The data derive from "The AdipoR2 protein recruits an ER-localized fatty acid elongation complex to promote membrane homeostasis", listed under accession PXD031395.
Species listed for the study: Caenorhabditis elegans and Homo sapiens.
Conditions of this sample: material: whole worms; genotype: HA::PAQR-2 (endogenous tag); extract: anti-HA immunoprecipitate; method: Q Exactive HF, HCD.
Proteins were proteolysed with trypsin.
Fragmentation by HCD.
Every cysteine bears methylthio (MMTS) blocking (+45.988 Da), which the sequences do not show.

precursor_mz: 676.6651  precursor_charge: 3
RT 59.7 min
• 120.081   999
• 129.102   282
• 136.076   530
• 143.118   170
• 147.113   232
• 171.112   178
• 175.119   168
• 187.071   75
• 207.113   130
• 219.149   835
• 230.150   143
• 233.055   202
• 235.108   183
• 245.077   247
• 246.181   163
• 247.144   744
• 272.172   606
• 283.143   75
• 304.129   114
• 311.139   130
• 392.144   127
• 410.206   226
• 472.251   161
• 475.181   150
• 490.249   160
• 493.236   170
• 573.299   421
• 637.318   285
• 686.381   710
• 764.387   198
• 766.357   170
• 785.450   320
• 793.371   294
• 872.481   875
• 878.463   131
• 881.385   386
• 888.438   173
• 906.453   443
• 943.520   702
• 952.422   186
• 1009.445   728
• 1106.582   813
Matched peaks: 147.11: y1 +K, 246.18: y2 +V, 490.25: y4 +DE, 637.32: y5 +F, 766.36: y6 +E, 881.39: y7 +D, 952.42: y8 +A, 1009.45: y9 +G, 230.15: b2 +TK, 793.37: b7, 906.45: b8 +L, 129.10: y1-H2O, 888.44: b8-H2O, 878.46: a8, 392.14: int(DEF), 120.08: imm(F)
Sequence: TKFETEGLIGADEFDEVK
How sure: 0.99
Calculated mass: 2026.9735 Da
Precursor error: -0.0 ppm
Matched intensity: 35%
Cleavages seen: 11 of 17
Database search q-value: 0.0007
Source protein: Myosin-2 (myo-2, P12845)
Residues: 1389-1406
Species: Caenorhabditis elegans
Residues whose order the peaks leave open: T1-K2, F3-G7, D15-E16
Likely interfering peptide: VFYASVLTAEPR (2+), giving 175.12: y1, 247.14: b2, 272.17: y2, 410.21: b3, 472.25: y4, 573.30: y5, 686.38: y6, 785.45: y7, 872.48: y8, 943.52: y9, 1106.58: y10